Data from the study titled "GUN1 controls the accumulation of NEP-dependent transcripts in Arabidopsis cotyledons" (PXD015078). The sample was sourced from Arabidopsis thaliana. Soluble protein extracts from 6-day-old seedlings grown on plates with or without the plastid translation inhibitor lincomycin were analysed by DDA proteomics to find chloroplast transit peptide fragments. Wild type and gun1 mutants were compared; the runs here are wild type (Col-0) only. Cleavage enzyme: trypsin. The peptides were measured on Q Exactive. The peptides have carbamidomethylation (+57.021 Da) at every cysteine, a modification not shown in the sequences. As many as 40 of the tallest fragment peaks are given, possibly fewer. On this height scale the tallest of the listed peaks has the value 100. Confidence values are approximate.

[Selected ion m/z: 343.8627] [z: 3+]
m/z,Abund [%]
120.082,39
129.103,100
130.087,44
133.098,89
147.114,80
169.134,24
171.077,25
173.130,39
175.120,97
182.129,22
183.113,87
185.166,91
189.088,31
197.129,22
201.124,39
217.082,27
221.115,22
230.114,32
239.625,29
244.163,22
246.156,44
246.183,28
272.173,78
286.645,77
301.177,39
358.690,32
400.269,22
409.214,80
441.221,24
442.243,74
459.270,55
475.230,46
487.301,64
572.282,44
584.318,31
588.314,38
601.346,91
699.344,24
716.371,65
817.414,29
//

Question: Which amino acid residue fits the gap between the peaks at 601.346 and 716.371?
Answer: The two peaks differ by 115.025; this matches aspartate (D), residue mass 115.027.

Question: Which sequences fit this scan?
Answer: LVTDNSKPR (0.99)

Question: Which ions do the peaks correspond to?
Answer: 175.120: y1; 185.166: a2; 272.173: y2; 301.177: y5 2+; 358.690: y6 2+; 400.269: y3; 409.214: y7 2+; 487.301: y4; 584.318: y5-NH3; 601.346: y5; 699.344: y6-NH3; 716.371: y6; 817.414: y7

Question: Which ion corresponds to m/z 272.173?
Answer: mz=272.173; ion=y2; description=the last 2 residues (PR), charge 1+

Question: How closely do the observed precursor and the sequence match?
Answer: The calculated m/z equals 343.8611; accordingly, the error equals +4.7 ppm.

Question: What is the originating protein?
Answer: Proline-tRNA ligase (DUF1680) (At5g12950, Q9LXU4), residues 706 to 714; it is shared, with other genes numbering 2.

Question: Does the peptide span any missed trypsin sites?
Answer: The peptide contains none.